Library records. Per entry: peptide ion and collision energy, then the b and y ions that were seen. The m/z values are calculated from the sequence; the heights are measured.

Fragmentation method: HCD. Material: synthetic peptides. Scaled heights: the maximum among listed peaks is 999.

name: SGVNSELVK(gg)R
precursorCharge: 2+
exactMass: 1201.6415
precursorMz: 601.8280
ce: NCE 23
x: [145.061, 175.119, 244.129, 358.172, 417.257, 423.246, 445.204, 480.267, 516.325, 529.801, 558.312, 574.247, 629.409, 687.331, 758.452, 786.399, 845.484, 959.527, 1028.537, 1058.595]
intensity: [40, 340, 410, 350, 529, 40, 160, 699, 629, 400, 170, 190, 759, 210, 629, 180, 879, 999, 260, 20]
annotation: ["b2", "y1", "b3", "b4", "y2", "y6++", "b5", "y7++", "y3", "y8++", "y9++", "b6", "y4", "b7", "y5", "b8", "y6", "y7", "b9", "y8"]

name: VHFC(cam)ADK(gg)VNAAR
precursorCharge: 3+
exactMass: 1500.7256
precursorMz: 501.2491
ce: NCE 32
x: [175.119, 237.135, 246.156, 317.193, 384.203, 431.236, 530.305, 544.234, 559.772, 615.271, 633.306, 730.298, 887.469, 958.506, 972.436]
intensity: [200, 420, 90, 150, 130, 999, 519, 110, 40, 80, 80, 170, 100, 100, 70]
annotation: ["y1", "b2", "y2", "y3", "b3", "y4", "y5", "b4", "y9++", "b5", "y10++", "b6", "y7", "y8", "b7"]

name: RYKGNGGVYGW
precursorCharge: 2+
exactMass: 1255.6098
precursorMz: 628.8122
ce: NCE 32
x: [205.097, 262.119, 416.725, 425.182, 448.267, 498.257, 505.288, 526.767, 619.331, 676.353, 733.374, 832.442, 995.506, 1052.527]
intensity: [759, 999, 170, 260, 100, 140, 60, 110, 110, 100, 250, 919, 470, 310]
annotation: ["y1", "y2", "b8++", "y3", "b3", "b9++", "b4", "b10++", "b5", "b6", "b7", "b8", "b9", "b10"]

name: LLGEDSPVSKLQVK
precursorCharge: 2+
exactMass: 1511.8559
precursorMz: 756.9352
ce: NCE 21
x: [147.113, 227.175, 528.266, 643.851, 700.393, 898.572, 985.604, 1100.631, 1267.689, 1286.695]
intensity: [166, 166, 333, 999, 333, 333, 333, 333, 166, 166]
annotation: ["y1", "b2", "b5", "y12++", "y13++", "y8", "y9", "y10", "b12", "y12"]

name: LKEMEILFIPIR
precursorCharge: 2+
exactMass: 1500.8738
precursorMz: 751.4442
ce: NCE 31
x: [175.119, 242.186, 288.203, 371.229, 385.256, 498.340, 502.269, 631.312, 645.408, 694.902, 744.396, 758.492, 857.480, 871.576, 1000.619, 1004.549, 1117.633, 1131.659, 1260.702]
intensity: [110, 360, 20, 310, 470, 190, 60, 180, 460, 380, 180, 629, 100, 460, 430, 100, 80, 529, 999]
annotation: ["y1", "b2", "y2", "b3", "y3", "y4", "b4", "b5", "y5", "y11++", "b6", "y6", "b7", "y7", "y8", "b8", "b9", "y9", "y10"]

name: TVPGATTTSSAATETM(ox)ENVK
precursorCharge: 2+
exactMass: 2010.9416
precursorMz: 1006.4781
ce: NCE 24
x: [906.420, 967.440, 1038.477, 1109.514, 1196.546, 1283.578, 1384.626, 1485.674, 1586.721, 1811.833]
intensity: [999, 20, 20, 20, 20, 30, 20, 20, 10, 10]
annotation: ["y18++", "y8", "y9", "y10", "y11", "y12", "y13", "y14", "y15", "y18"]

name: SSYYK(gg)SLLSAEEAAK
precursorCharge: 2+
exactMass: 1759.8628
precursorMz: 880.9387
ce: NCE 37
x: [147.113, 175.071, 218.150, 289.187, 338.135, 418.230, 501.198, 547.272, 618.309, 630.843, 672.328, 705.341, 743.336, 818.425, 931.509, 1018.542, 1260.679, 1423.743]
intensity: [270, 60, 350, 370, 310, 350, 90, 260, 280, 50, 60, 699, 70, 470, 340, 999, 230, 60]
annotation: ["y1", "b2", "y2", "y3", "b3", "y4", "b4", "y5", "y6", "y11++", "b11++", "y7", "b5", "y8", "y9", "y10", "y11", "y12"]